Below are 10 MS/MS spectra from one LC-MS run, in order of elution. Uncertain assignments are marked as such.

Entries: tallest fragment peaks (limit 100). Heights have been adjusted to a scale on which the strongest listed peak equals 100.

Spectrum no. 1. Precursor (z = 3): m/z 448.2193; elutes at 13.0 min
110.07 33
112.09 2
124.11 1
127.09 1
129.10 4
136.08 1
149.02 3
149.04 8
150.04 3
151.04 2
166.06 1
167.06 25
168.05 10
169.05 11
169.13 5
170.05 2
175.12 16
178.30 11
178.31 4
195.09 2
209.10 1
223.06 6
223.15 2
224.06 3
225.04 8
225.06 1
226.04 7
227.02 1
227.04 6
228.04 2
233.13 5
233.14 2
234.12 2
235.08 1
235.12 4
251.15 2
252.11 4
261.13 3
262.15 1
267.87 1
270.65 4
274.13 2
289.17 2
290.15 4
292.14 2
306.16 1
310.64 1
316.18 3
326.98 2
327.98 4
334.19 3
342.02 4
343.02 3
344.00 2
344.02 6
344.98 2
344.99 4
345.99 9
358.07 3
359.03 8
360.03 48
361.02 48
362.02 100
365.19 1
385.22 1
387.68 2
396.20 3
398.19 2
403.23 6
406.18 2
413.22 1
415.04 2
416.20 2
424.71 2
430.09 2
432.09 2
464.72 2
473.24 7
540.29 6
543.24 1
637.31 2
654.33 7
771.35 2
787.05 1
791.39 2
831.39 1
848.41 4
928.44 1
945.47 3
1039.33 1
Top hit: M(ox)LHPGHNHLDR (confident)
Formula: C56H87N21O16S | Error: +0.0 ppm
What each peak is: 110.07 -> immonium H; 112.09 -> immonium R-17; 175.12 -> y1; 233.13 -> a2; 270.65 -> y4(2+); 290.15 -> y2; 292.14 -> internal HPG; 334.19 -> b3-64; 365.19 -> internal NHL; 385.22 -> y3-18; 387.68 -> y6-17(2+); 396.20 -> y6(2+); 398.19 -> b3; 403.23 -> y3; 406.18 -> internal PGHN; 416.20 -> y7-17(2+); 424.71 -> y7(2+); 464.72 -> y8-17(2+); 473.24 -> y8(2+); 540.29 -> y4; 543.24 -> internal PGHNH; 637.31 -> y5-17; 654.33 -> y5; 791.39 -> y6; 831.39 -> y7-17; 848.41 -> y7; 928.44 -> y8-17; 945.47 -> y8

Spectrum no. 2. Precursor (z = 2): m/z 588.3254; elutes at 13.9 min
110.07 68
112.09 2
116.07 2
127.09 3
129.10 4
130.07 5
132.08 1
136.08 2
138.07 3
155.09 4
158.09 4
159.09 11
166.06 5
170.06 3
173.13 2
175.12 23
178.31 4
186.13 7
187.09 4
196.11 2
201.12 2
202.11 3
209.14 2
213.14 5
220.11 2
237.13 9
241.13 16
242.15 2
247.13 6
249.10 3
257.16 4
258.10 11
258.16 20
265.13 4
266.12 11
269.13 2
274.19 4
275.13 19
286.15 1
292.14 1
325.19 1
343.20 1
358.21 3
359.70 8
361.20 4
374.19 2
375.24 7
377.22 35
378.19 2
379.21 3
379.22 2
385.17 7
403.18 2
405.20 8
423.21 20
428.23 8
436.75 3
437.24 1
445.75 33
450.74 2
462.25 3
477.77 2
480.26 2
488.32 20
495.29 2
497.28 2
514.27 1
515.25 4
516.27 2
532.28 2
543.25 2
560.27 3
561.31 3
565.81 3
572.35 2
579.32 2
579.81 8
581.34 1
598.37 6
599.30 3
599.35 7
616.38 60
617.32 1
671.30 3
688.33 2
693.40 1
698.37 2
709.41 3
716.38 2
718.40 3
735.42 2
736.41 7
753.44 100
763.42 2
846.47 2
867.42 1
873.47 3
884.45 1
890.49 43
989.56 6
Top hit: WVHHQLTVR (confident)
Formula: C54H82N18O12 | Error: +0.2 ppm
What each peak is: 110.07 -> immonium H; 112.09 -> immonium R-17; 158.09 -> y1-17; 159.09 -> immonium W; 173.13 -> internal TV-28; 175.12 -> y1; 201.12 -> internal TV; 209.14 -> internal VH-28; 237.13 -> internal VH; 242.15 -> internal QL; 247.13 -> internal HH-28; 257.16 -> y2-17; 258.16 -> a2; 266.12 -> internal HQ; 274.19 -> y2; 275.13 -> internal HH; 286.15 -> b2; 325.19 -> internal QLT-18; 343.20 -> internal QLT; 358.21 -> y3-17; 374.19 -> internal VHH; 375.24 -> y3; 377.22 -> y6(2+); 379.21 -> internal HQL; 403.18 -> internal HHQ; 405.20 -> b3-18; 423.21 -> b3; 436.75 -> y7-18(2+); 437.24 -> y7-17(2+); 445.75 -> y7(2+); 480.26 -> internal HQLT; 488.32 -> y4; 495.29 -> y8(2+); 516.27 -> internal HHQL; 532.28 -> a4; 560.27 -> b4; 579.32 -> precursor-18(2+); 579.81 -> precursor-17(2+); 598.37 -> y5-18; 599.35 -> y5-17; 616.38 -> y5; 671.30 -> b5-17; 688.33 -> b5; 735.42 -> y6-18; 736.41 -> y6-17; 753.44 -> y6; 873.47 -> y7-17; 884.45 -> b7-18; 890.49 -> y7; 989.56 -> y8

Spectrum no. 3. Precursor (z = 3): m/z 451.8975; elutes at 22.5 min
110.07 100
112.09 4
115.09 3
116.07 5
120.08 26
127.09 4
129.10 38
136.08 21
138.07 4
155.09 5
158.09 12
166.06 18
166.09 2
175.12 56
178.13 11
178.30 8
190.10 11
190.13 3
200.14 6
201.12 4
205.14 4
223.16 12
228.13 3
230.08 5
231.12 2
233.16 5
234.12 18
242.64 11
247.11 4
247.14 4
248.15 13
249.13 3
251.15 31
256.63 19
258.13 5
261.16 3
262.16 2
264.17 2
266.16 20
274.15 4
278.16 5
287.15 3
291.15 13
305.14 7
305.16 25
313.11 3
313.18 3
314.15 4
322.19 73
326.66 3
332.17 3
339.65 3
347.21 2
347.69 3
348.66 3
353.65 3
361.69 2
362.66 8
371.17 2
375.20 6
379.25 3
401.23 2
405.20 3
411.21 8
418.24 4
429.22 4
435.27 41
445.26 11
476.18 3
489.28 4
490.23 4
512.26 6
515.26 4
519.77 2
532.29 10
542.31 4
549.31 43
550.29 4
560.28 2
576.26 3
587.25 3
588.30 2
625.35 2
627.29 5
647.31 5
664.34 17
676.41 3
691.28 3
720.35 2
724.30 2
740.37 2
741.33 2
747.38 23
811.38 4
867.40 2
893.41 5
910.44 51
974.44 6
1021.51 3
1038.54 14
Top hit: LHKYM(ox)DNIFR isolated at M+1 (confident)
Formula: C61H93N17O16S
What each peak is: 110.07 -> immonium H; 112.09 -> immonium R-17; 120.08 -> immonium F; 136.08 -> immonium Y; 158.09 -> y1-17; 175.12 -> y1; 200.14 -> internal NI-28; 223.16 -> a2; 228.13 -> internal NI; 230.08 -> internal DN; 233.16 -> internal IF-28; 251.15 -> b2; 261.16 -> internal IF; 266.16 -> internal HK; 305.16 -> y2-17; 322.19 -> y2; 375.20 -> internal NIF; 379.25 -> b3; 418.24 -> y3-17; 429.22 -> internal HKY; 435.27 -> y3; 490.23 -> internal DNIF; 532.29 -> y4-17; 542.31 -> b4; 549.31 -> y4; 576.26 -> internal HKYM(ox); 625.35 -> b5-64; 647.31 -> y5-17; 664.34 -> y5; 740.37 -> b6-64; 747.38 -> y6-64; 811.38 -> y6; 910.44 -> y7-64; 974.44 -> y7; 1038.54 -> y8-64

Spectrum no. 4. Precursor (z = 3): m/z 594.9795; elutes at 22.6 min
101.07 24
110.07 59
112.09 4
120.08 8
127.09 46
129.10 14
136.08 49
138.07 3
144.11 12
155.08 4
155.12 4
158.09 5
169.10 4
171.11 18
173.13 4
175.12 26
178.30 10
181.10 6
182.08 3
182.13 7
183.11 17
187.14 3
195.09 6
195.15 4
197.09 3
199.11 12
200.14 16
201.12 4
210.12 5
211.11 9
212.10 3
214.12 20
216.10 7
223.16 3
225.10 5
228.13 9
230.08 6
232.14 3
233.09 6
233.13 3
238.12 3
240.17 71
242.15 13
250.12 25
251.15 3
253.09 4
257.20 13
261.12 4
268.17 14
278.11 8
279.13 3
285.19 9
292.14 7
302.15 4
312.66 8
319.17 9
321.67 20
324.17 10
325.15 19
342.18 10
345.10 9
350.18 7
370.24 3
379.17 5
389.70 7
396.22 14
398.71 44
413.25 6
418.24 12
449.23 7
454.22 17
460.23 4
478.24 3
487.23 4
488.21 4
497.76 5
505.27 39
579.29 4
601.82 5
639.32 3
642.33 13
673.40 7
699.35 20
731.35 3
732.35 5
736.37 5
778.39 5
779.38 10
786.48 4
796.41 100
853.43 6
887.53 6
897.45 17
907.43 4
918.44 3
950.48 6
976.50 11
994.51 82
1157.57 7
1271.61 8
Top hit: K(carb)LQVNYPTPGHSVSGR (likely); (carb)-KLQVNYPTPGHSVSGR (unlikely)
What each peak is (best match): 101.07 -> immonium Q; 110.07 -> immonium H; 112.09 -> immonium R-17; 127.09 -> internal PG-28; 136.08 -> immonium Y; 144.11 -> a1; 155.08 -> internal PG; 158.09 -> y1-17; 171.11 -> internal PT-28; 175.12 -> y1; 181.10 -> internal PT-18; 195.09 -> internal GH; 199.11 -> internal PT; 200.14 -> internal QV-28; 214.12 -> internal VN; 225.10 -> internal HS; 228.13 -> internal QV; 232.14 -> y2; 233.13 -> internal YP-28; 242.15 -> internal LQ; 250.12 -> internal NY-28; 257.20 -> a2; 261.12 -> internal YP; 268.17 -> b2-17; 278.11 -> internal NY; 285.19 -> b2; 292.14 -> internal PGH; 302.15 -> y3-17; 312.66 -> y6-18(2+); 319.17 -> y3; 321.67 -> y6(2+); 324.17 -> internal HSV; 342.18 -> internal QVN; 350.18 -> y7(2+); 379.17 -> internal PGHS; 389.70 -> y8-18(2+); 396.22 -> b3-17; 398.71 -> y8(2+); 413.25 -> b3; 418.24 -> y4; 449.23 -> y9(2+); 478.24 -> internal PGHSV; 497.76 -> y10(2+); 505.27 -> y5; 579.29 -> y11(2+); 642.33 -> y6; 699.35 -> y7; 778.39 -> y8-18; 779.38 -> y8-17; 796.41 -> y8; 897.45 -> y9; 976.50 -> y10-18; 994.51 -> y10; 1157.57 -> y11; 1271.61 -> y12

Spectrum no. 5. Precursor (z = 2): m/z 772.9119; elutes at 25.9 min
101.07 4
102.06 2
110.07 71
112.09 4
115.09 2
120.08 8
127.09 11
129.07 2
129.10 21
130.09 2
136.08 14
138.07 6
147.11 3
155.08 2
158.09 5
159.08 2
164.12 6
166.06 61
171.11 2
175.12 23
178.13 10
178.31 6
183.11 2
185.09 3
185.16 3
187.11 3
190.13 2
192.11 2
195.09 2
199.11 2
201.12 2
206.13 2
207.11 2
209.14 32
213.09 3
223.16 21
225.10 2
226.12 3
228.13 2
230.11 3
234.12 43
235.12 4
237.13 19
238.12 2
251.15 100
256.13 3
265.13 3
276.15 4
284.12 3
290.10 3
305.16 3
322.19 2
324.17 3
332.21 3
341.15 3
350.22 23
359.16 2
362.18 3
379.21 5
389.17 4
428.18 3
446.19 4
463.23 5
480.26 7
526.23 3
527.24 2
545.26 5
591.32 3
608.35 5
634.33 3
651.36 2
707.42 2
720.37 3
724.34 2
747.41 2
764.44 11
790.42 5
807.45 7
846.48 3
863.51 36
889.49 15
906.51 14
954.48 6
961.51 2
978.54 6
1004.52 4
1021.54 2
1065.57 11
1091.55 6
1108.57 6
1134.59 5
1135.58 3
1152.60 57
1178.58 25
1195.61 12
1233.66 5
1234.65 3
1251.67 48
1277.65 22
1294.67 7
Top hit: unidentified

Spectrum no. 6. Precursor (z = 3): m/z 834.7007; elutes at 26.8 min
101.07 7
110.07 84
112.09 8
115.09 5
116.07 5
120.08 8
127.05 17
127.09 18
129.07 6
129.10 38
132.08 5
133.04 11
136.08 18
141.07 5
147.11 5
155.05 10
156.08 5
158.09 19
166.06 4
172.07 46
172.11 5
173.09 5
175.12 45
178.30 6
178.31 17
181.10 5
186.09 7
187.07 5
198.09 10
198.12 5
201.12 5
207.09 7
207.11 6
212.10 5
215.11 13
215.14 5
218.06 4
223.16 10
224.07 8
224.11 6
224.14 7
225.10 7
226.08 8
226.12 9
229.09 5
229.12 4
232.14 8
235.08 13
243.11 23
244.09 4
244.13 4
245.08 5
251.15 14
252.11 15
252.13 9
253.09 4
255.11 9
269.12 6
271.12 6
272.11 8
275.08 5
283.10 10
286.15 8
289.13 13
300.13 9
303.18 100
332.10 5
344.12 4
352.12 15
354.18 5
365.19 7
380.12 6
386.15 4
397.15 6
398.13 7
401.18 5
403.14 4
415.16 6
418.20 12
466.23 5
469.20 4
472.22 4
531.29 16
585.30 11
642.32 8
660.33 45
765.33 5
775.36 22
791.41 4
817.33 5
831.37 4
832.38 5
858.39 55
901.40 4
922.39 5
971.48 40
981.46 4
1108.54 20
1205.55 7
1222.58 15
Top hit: GNAGNC(cam)KDGGNAVNHLM(ox)DELDAGR isolated at M+1 (probable)
Formula: C97H157N35O39S2
What each peak is: 101.07 -> internal AG-28; 110.07 -> immonium H; 112.09 -> immonium R-17; 129.07 -> internal AG; 133.04 -> immonium C(cam); 155.05 -> b2-17; 158.09 -> y1-17; 172.07 -> b2; 175.12 -> y1; 186.09 -> internal NA; 187.07 -> internal DA; 201.12 -> internal LD-28; 215.11 -> a3; 223.16 -> internal HL-28; 224.11 -> internal NH-28; 225.10 -> b3-18; 226.08 -> b3-17; 229.09 -> internal GGN; 229.12 -> internal LD; 232.14 -> y2; 243.11 -> b3; 244.09 -> internal DAG; 244.13 -> internal KD; 245.08 -> internal DE; 251.15 -> internal HL; 252.11 -> internal NH; 275.08 -> internal NC(cam); 283.10 -> b4-17; 286.15 -> y3-17; 289.13 -> internal C(cam)K; 300.13 -> b4; 303.18 -> y3; 332.10 -> internal GNC(cam); 344.12 -> internal DGGN; 365.19 -> internal NHL; 397.15 -> b5-17; 401.18 -> y4-17; 403.14 -> internal AGNC(cam); 418.20 -> y4; 531.29 -> y5; 642.32 -> y6-18; 660.33 -> y6; 775.36 -> y7; 817.33 -> b8; 858.39 -> y8-64; 922.39 -> y8; 971.48 -> y9-64; 1108.54 -> y10-64; 1222.58 -> y11-64

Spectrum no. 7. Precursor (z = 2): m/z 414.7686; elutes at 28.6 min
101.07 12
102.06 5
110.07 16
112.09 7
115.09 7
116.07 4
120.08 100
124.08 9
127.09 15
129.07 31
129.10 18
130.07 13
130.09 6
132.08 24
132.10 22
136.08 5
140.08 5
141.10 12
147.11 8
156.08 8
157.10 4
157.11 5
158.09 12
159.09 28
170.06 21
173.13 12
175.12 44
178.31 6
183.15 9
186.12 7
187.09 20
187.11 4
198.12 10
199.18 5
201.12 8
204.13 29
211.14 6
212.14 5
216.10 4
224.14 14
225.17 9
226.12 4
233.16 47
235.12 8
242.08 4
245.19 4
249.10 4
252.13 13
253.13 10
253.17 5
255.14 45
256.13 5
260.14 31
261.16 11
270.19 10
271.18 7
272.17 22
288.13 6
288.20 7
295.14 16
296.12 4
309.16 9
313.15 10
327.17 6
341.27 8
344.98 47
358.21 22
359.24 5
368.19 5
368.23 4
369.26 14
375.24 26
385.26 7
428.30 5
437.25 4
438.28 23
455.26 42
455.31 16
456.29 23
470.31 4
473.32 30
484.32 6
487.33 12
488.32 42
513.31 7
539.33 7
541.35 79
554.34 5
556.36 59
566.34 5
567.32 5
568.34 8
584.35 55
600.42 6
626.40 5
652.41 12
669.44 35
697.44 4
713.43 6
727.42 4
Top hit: RIVSQLL (possible)
What each peak is: 101.07 -> immonium Q; 112.09 -> immonium R-17; 132.10 -> y1; 245.19 -> y2; 253.17 -> b2-17; 270.19 -> b2; 341.27 -> a3; 369.26 -> b3; 428.30 -> a4; 438.28 -> b4-18; 456.29 -> b4; 556.36 -> a5; 566.34 -> b5-18; 567.32 -> b5-17; 584.35 -> b5; 669.44 -> a6; 697.44 -> b6

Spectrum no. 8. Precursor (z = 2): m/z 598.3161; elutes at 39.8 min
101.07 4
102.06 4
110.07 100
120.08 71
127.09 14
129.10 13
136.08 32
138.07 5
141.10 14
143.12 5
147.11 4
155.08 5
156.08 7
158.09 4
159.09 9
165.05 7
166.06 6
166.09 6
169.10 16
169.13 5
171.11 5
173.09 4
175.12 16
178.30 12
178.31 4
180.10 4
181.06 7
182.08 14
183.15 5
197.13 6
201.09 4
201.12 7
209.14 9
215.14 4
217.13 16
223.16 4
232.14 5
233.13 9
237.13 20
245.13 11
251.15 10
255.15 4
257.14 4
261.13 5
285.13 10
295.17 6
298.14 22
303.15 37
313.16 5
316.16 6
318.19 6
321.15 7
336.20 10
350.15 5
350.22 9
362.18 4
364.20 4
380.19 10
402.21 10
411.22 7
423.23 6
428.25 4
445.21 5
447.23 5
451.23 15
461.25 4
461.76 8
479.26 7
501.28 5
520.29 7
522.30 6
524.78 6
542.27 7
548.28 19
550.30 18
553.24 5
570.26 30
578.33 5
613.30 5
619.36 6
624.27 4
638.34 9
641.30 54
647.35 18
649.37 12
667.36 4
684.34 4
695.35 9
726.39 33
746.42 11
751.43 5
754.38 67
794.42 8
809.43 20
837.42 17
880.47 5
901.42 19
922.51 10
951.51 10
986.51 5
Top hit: FPAELHVVHF (confident)
Formula: C59H82N14O13 | Error: -0.8 ppm
What each peak is: 102.06 -> immonium E; 110.07 -> immonium H; 120.08 -> immonium F; 166.09 -> y1; 217.13 -> a2; 245.13 -> b2; 285.13 -> y2-18; 298.14 -> internal PAE; 303.15 -> y2; 316.16 -> b3; 336.20 -> internal HVV; 350.22 -> internal LHV; 362.18 -> internal ELH-18; 380.19 -> internal ELH; 402.21 -> y3; 411.22 -> internal PAEL; 445.21 -> b4; 451.23 -> internal AELH; 479.26 -> internal ELHV; 501.28 -> y4; 524.78 -> y9(2+); 548.28 -> internal PAELH; 638.34 -> y5; 647.35 -> internal PAELHV; 667.36 -> a6; 695.35 -> b6; 751.43 -> y6; 794.42 -> b7; 880.47 -> y7; 951.51 -> y8

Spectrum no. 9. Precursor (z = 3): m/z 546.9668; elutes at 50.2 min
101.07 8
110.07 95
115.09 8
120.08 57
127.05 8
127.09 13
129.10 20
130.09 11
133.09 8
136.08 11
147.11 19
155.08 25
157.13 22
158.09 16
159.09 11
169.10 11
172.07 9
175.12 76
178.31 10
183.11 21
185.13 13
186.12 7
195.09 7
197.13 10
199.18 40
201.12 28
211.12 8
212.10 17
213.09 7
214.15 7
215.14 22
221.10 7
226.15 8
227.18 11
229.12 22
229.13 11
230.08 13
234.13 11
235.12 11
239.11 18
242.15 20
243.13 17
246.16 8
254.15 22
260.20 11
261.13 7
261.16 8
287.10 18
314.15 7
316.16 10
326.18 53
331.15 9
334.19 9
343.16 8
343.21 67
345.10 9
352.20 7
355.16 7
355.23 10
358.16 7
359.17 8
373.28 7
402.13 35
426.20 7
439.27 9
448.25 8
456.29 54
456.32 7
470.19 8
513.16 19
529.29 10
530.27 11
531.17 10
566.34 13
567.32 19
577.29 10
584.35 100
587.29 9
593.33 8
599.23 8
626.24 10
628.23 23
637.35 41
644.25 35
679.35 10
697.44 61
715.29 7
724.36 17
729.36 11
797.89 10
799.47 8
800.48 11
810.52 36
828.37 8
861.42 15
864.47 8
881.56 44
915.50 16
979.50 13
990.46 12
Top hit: IEDGNDIALIQLPAR isolated at M+1 (confident)
Formula: C71H120N20O24
What each peak is: 101.07 -> immonium Q; 158.09 -> y1-17; 175.12 -> y1; 215.14 -> a2; 229.13 -> y2-17; 243.13 -> b2; 246.16 -> y2; 287.10 -> internal DGN; 326.18 -> y3-17; 343.16 -> internal NDI; 343.21 -> y3; 355.23 -> internal LIQ; 358.16 -> b3; 402.13 -> internal DGND; 439.27 -> y4-17; 456.29 -> y4; 567.32 -> y5-17; 584.35 -> y5; 626.24 -> b6-18; 644.25 -> b6; 697.44 -> y6; 810.52 -> y7; 828.37 -> b8; 881.56 -> y8

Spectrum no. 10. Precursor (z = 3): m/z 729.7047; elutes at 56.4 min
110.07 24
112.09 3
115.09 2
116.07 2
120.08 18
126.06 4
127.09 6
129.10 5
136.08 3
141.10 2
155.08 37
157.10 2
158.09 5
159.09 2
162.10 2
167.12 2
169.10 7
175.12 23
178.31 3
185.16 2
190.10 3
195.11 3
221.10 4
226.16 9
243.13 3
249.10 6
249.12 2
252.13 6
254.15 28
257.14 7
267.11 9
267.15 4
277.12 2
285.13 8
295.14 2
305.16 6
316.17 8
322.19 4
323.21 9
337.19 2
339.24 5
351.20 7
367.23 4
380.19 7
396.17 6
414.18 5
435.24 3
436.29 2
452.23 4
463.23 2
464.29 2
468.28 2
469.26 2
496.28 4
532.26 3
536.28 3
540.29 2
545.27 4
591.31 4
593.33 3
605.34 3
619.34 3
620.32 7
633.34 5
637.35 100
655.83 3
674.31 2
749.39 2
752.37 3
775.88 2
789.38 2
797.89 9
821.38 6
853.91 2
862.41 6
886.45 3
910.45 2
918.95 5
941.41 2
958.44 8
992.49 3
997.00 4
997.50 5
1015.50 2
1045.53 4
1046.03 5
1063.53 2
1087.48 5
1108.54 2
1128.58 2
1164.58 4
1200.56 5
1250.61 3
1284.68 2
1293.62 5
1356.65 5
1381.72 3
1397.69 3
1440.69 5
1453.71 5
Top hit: PPGVLEHFETATRDPAFFR (confident)
Formula: C101H147N27O28 | Error: +0.6 ppm
What each peak is: 110.07 -> immonium H; 112.09 -> immonium R-17; 120.08 -> immonium F; 127.09 -> internal PG-28; 129.10 -> internal GV-28; 141.10 -> internal PA-28; 155.08 -> internal PG; 157.10 -> internal GV; 158.09 -> y1-17; 167.12 -> a2; 169.10 -> internal PA; 175.12 -> y1; 195.11 -> b2; 243.13 -> internal LE; 249.10 -> internal EH-18; 249.12 -> internal FE-28; 252.13 -> b3; 254.15 -> internal PGV; 257.14 -> internal HF-28; 267.11 -> internal EH; 267.15 -> internal FF-28; 277.12 -> internal FE; 285.13 -> internal HF; 295.14 -> internal FF; 305.16 -> y2-17; 316.17 -> internal PAF; 322.19 -> y2; 323.21 -> a4; 351.20 -> b4; 367.23 -> internal PGVL; 380.19 -> internal LEH; 396.17 -> internal EHF-18; 414.18 -> internal EHF; 436.29 -> a5; 452.23 -> y3-17; 463.23 -> internal PAFF; 464.29 -> b5; 469.26 -> y3; 496.28 -> internal PGVLE; 532.26 -> y9-17(2+); 540.29 -> y4; 545.27 -> b10-18(2+); 591.31 -> y10(2+); 593.33 -> b6; 620.32 -> y5-17; 633.34 -> internal PGVLEH; 637.35 -> y5; 655.83 -> y11(2+); 752.37 -> y6; 775.88 -> b14(2+); 789.38 -> y13-17(2+); 797.89 -> y13(2+); 853.91 -> y14-17(2+); 862.41 -> y14(2+); 910.45 -> y15-17(2+); 918.95 -> y15(2+); 992.49 -> y8-17; 997.00 -> y17(2+); 997.50 -> y17(2+) isotope; 1045.53 -> y18(2+); 1046.03 -> y18(2+) isotope; 1063.53 -> y9-17; 1164.58 -> y10-17; 1293.62 -> y11-17; 1440.69 -> y12-17

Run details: Species: Scylla paramamosain. Protease used: trypsin. Instrument used: Orbitrap Fusion Lumos. Fragmentation used: HCD.